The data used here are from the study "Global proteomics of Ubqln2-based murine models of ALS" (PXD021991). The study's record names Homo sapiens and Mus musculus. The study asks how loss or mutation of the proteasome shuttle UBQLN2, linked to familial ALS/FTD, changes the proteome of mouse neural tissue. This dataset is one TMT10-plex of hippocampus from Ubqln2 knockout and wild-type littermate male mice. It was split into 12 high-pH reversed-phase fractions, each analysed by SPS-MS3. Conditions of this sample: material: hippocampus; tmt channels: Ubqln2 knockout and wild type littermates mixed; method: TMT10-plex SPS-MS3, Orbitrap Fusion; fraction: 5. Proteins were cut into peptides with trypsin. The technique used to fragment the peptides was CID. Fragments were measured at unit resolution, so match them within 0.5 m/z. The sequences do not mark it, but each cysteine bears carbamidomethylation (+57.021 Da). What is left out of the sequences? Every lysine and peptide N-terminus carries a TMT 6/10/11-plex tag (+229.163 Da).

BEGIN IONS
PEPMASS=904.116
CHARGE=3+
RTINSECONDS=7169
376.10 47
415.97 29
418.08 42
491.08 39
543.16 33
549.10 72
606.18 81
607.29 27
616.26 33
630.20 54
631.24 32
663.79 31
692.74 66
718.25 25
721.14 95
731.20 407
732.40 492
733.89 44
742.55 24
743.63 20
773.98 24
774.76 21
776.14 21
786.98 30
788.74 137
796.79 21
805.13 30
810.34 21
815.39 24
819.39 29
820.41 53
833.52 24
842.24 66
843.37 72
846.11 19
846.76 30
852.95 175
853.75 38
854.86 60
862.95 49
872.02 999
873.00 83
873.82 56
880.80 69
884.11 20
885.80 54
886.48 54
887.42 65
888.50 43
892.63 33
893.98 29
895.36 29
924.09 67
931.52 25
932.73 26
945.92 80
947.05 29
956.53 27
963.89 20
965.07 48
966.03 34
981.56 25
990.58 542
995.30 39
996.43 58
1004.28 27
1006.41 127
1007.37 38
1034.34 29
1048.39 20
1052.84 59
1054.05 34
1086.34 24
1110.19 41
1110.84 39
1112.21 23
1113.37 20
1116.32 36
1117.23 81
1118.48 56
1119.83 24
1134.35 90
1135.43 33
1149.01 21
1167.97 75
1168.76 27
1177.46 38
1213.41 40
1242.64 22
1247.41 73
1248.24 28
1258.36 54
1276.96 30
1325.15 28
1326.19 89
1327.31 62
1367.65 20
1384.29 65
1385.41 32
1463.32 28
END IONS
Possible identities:
1. ADAEDPQEQIHIQWVDDDK: confident
Modifications: only the fixed ones
Chemical formula: C112[13C]8H182N28[15N]2O41
Bond coverage: 11 of 18
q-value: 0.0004
Protein match: Zinc finger FYVE domain-containing protein (Zfyve9, A2A8R0)
Position in protein: 1227-1245
Taxon: Mus musculus
Neutral mass: 2709.326 Da
Interpreted peaks: 376.10 (y1); 415.97 (b2); 491.08 (y2); 606.18 (y3); 607.29 (y3 13C); 721.14 (y4); 731.20 (b5); 732.40 (b11++); 788.74 (b12++); 852.95 (b13++); 945.92 (b14++); 990.58 (y14++); 995.30 (b15++); 1006.41 (y6); 1007.37 (y6 13C); 1052.84 (b16++); 1116.32 (y7-H2O); 1117.23 (y7-NH3); 1134.35 (y7); 1135.43 (y7 13C); 1213.41 (b9); 1247.41 (y8); 1248.24 (y8 13C)